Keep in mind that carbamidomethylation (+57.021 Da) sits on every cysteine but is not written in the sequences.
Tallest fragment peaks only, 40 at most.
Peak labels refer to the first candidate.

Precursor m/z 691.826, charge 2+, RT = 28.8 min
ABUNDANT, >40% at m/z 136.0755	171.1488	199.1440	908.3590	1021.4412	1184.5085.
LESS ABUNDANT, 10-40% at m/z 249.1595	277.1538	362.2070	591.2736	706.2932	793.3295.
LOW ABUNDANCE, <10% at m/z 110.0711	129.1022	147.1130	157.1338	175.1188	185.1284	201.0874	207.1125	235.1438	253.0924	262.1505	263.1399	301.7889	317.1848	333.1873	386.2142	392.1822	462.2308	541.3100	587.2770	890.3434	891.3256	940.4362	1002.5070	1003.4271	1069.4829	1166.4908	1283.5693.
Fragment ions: Y immonium = 136.08; a2 = 171.15; y1 = 175.12; b2 = 199.14; internal EA = 201.09; internal VY-CO = 235.14; internal YL-CO = 249.16; y2 = 262.15; internal VY = 263.14; internal YL = 277.15; y3 = 333.19; b3 = 362.21; internal YLD = 392.18; y4 = 462.23; y5 = 591.27; y6 = 706.29; y7 = 793.33; y8-H2O = 890.34; y8-NH3 = 891.33; y8 = 908.36; y9-H2O = 1003.43; y9 = 1021.44; y10-H2O = 1166.49; y10 = 1184.51; y11 = 1283.57
Best match: VVYLDSDEEASR (99%)
PTMs: none
Chemical formula: C58H91N15O24
Share of listed intensity explained: 91%
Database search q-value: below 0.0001
Organism: Sordaria macrospora
Neutral mass: 1381.637 Da
Cleavage: one end was not made by the enzyme

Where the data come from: Derived from Sordaria macrospora. The sample: strain: R19027 (wild type); genotype: wild type; genome: PRJNA391581; material: mycelium; time: 7 days; medium: BMM liquid medium; method: trypsin digestion, pH 8. The proteins underwent trypsin digestion.